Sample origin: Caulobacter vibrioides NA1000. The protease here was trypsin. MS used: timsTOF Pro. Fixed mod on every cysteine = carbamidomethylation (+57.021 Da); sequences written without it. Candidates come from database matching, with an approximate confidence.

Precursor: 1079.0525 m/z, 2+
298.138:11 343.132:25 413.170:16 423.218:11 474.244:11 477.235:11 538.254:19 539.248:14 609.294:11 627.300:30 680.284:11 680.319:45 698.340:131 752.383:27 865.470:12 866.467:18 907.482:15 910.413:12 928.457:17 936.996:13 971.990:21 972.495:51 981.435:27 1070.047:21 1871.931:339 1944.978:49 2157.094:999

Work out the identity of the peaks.
423.218 y3
538.254 y4
752.383 y6
865.470 y7
1871.931 y17
971.990 y18++
627.300 b6
698.340 b7
910.413 b9
981.435 b10
609.294 b6-H2O
680.319 b7-H2O
1070.047 p-H2O++
2157.094 p
298.138 int. APE
413.170 int. APED
477.235 int. TIDF

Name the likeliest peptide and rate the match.
1) TIAPEDAPDAPTIITIDFEK | 99%

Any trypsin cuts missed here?
Zero.

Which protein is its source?
Argininosuccinate synthase (argG, B8GXL9), residues 213 to 232.

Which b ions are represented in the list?
b6, b7, b9 and b10.

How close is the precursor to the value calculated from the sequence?
Referenced to the computed m/z of 1079.0517, the error is +0.7 ppm.